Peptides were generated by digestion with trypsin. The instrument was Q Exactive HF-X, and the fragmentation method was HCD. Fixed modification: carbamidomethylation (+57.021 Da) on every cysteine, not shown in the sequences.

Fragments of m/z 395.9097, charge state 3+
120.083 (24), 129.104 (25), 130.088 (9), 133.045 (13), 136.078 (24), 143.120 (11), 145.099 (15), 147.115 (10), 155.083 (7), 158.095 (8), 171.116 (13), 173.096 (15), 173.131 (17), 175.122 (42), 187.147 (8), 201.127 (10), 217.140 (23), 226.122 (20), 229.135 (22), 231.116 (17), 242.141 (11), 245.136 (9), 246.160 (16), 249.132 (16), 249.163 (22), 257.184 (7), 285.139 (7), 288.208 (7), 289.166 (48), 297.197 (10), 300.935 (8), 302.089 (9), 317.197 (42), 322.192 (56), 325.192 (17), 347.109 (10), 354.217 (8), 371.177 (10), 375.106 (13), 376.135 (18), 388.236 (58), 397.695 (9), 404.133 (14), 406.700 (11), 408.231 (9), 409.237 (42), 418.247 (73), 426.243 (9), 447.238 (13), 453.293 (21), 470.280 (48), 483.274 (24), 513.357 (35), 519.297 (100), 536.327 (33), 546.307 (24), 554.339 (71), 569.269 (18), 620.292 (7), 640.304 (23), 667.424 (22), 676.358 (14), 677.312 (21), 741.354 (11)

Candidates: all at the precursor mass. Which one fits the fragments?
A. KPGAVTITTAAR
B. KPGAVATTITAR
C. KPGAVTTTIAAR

Answer: A (KPGAVTITTAAR).

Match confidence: 0.99
Assignments: {"175.122": "y1 +R", "246.160": "y2 +A", "317.197": "y3 +A", "418.247": "y4 +T", "519.297": "y5 +T", "354.217": "b4", "453.293": "b5 +V", "554.339": "b6 +T", "667.424": "b7 +I", "158.095": "y1-NH3", "229.135": "y2-NH3", "536.327": "b6-H2O", "226.122": "internal PGA", "325.192": "internal PGAV", "426.243": "internal PGAVT"}
Looks chimeric with: EFVATACPHR/3 at m/z 396.53, with y3 409.237, y4 569.269, y5 640.304, y6 741.354